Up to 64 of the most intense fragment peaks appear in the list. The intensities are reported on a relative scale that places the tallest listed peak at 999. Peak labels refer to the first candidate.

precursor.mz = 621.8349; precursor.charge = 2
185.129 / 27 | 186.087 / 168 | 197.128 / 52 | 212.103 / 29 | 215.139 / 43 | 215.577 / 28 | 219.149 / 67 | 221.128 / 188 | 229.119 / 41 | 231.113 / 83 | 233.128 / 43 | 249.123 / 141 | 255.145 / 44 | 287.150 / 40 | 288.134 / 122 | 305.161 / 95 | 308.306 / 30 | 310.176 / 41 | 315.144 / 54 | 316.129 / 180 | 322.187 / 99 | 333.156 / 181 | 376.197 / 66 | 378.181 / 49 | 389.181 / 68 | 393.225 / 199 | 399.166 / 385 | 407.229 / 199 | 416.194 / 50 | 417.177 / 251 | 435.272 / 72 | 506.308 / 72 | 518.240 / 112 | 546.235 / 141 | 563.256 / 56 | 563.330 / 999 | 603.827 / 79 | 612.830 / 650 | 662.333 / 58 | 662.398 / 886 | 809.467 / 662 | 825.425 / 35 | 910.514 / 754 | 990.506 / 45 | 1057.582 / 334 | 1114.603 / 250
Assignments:
* 322.19 = y2
* 393.23 = y3
* 506.31 = y4
* 563.33 = y5
* 662.40 = y6
* 809.47 = y7
* 910.51 = y8
* 1057.58 = y9
* 1114.60 = y10
* 186.09 = b2
* 333.16 = b3
* 376.20 = y3-NH3
* 315.14 = b3-H2O
* 316.13 = b3-NH3
* 416.19 = b4-H2O
* 417.18 = b4-NH3
* 563.26 = b5-H2O
* 662.33 = b6-H2O
* 305.16 = a3
* 612.83 = precursor-H2O++
* 185.13 = IA internal
* 221.13 = FT-CO internal
* 231.11 = FT-H2O internal
* 249.12 = FT internal
Suggested sequence: QGFTFVGIAFR
Reliability: near certain, 99%
PTMs: none; Elemental formula: C60H87N15O14; Monoisotopic mass: 1241.6557 Da; Matched intensity: 79%; Backbone bonds with an ion: 9 of 10; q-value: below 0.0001; Source protein: Thiol:disulfide interchange protein, thioredoxin family (CT1023, Q8KDM3); Residues: 94-104; Residues whose order the peaks leave open: F10-R11

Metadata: Source organism: Chlorobaculum tepidum TLS. Recorded for this sample: material: whole cell lysate; time: 40 hours post incubation. The proteins were cleaved with trypsin. The spectra were recorded with HCD fragmentation.